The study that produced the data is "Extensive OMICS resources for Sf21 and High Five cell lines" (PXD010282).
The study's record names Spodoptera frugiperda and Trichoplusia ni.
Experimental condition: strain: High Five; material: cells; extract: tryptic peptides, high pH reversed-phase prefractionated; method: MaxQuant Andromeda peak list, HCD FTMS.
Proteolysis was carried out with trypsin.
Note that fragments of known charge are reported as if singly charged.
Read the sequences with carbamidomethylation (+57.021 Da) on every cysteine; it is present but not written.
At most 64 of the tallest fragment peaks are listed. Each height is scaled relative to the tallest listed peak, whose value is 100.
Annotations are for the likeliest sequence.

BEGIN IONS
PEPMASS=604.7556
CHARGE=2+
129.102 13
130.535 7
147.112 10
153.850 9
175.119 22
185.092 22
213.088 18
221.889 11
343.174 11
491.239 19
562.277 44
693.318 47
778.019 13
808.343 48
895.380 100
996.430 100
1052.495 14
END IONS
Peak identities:
m/z 175.12: y1 +R
m/z 491.24: y4 +MNA
m/z 562.28: y5 +A
m/z 693.32: y6 +M
m/z 808.34: y7 +D
m/z 895.38: y8 +S
m/z 996.43: y9 +T
m/z 213.09: b2 +DP
m/z 343.17: y3-NH3
m/z 185.09: a2
Candidates:
#1 DPTSDMAMNAR, 99%
Molecular formula: C46H77N15O19S2 | Monoisotopic mass: 1207.4962 Da | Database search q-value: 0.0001 | Stretches of unproven order: D1-P2, M8-A10